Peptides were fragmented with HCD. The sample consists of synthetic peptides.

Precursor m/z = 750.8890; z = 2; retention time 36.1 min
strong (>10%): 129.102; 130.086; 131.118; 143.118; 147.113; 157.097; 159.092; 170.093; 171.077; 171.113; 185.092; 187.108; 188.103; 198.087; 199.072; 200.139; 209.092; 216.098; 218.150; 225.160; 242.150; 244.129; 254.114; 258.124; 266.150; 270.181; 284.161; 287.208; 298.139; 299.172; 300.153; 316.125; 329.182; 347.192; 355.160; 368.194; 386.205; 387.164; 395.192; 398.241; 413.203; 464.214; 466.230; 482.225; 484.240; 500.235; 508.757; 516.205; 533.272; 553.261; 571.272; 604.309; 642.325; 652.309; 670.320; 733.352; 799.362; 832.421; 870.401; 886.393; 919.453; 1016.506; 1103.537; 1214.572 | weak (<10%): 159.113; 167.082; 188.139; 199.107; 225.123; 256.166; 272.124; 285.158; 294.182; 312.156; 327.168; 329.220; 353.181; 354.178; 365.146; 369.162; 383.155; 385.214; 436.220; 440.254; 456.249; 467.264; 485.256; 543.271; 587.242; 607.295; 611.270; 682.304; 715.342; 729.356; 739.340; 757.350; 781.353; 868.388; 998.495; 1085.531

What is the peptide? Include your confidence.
{"VGLQSPSVEAWEAK": "99%"}

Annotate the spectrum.
- 129.102: a2
- 130.086: y1-NH3
- 143.118: GL-CO internal
- 147.113: y1
- 157.097: b2
- 159.092: imm W
- 159.113: SV-CO internal
- 167.082: SP-H2O internal
- 171.113: GL internal
- 185.092: SP internal
- 187.108: SV internal
- 188.103: QS-CO internal
- 198.087: QS-H2O internal
- 200.139: y2-H2O
- 216.098: QS internal
- 218.150: y2
- 242.150: LQ internal
- 254.114: SPS-H2O internal
- 258.124: AW internal
- 266.150: PSV-H2O internal
- 270.181: b3
- 272.124: SPS internal
- 284.161: PSV internal
- 299.172: GLQ internal
- 329.182: y3-H2O
- 347.192: y3
- 386.205: GLQS internal
- 387.164: EAW internal
- 398.241: b4
- 413.203: PSVE internal
- 467.264: b5-H2O
- 484.240: PSVEA internal
- 508.757: y9++
- 533.272: y4
- 543.271: y10-H2O++
- 604.309: y5
- 607.295: y11-H2O++
- 670.320: PSVEAW internal
- 715.342: y6-H2O
- 733.352: y6
- 832.421: y7
- 919.453: y8
- 998.495: y9-H2O
- 1016.506: y9
- 1085.531: y10-H2O
- 1103.537: y10
- 1214.572: y11-NH3

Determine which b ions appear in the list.
b2, b3 and b4.